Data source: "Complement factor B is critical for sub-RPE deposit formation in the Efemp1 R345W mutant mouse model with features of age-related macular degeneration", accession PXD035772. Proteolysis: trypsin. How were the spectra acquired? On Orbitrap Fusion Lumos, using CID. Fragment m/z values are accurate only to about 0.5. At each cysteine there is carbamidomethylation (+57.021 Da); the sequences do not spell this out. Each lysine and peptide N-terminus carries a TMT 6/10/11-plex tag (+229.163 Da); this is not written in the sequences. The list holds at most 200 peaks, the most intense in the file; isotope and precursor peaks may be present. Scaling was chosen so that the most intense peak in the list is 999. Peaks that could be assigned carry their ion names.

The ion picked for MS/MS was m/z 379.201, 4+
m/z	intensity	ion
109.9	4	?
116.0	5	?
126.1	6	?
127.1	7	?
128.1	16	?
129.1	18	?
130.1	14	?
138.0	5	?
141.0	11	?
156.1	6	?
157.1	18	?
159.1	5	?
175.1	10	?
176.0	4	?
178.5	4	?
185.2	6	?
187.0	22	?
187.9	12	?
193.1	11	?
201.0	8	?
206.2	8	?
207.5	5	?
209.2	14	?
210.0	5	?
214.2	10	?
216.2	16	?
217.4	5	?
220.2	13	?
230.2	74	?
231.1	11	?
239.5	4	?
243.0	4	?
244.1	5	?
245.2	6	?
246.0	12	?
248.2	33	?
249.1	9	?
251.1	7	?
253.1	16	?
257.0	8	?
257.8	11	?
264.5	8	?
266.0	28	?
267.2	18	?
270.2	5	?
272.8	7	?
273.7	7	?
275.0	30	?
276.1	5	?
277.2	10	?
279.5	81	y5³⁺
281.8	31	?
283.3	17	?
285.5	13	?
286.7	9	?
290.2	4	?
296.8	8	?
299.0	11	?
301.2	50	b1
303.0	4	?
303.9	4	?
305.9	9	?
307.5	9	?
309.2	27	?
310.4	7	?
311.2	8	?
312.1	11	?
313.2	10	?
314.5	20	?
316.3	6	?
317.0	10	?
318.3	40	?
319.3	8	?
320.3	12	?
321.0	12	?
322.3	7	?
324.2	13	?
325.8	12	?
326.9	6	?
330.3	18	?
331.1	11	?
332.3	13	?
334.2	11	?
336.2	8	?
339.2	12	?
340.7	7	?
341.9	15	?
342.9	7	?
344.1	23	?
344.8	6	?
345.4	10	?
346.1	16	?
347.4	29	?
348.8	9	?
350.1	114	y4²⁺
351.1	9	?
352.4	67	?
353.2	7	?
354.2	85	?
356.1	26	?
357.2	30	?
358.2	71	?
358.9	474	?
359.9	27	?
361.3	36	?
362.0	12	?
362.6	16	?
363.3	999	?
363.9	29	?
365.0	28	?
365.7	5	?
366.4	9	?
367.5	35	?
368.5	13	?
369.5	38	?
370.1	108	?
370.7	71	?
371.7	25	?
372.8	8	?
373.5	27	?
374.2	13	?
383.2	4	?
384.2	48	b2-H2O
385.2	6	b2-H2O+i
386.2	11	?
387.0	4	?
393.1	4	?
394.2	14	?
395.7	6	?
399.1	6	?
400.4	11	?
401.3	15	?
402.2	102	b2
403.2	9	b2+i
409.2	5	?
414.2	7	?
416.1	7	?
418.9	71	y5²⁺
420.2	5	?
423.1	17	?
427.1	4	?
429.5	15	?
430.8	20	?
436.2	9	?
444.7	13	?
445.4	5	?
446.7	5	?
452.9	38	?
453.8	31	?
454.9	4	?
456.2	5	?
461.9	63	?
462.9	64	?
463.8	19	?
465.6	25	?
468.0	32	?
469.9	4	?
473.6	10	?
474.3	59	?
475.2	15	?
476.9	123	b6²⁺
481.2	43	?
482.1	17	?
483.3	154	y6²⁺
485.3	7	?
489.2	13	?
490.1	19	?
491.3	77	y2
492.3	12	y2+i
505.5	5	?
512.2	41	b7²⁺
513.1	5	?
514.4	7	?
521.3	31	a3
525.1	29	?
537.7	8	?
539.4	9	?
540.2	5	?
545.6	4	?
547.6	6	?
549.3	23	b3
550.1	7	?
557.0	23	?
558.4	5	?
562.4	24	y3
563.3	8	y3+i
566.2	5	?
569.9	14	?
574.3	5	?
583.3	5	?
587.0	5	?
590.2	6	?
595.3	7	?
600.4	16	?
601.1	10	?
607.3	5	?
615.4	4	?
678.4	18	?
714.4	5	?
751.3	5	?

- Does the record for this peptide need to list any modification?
  Yes, list oxidation on M3.

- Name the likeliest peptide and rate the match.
  ATM(+15.99)EHHADK
Reliability: 99%

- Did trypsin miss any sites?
  None.

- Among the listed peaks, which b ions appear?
  b1, b2, b3, b6 and b7.

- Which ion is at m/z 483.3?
  m/z 483.3 is due to y6²⁺, that is, the last 6 residues (EHHADK), charge 2+.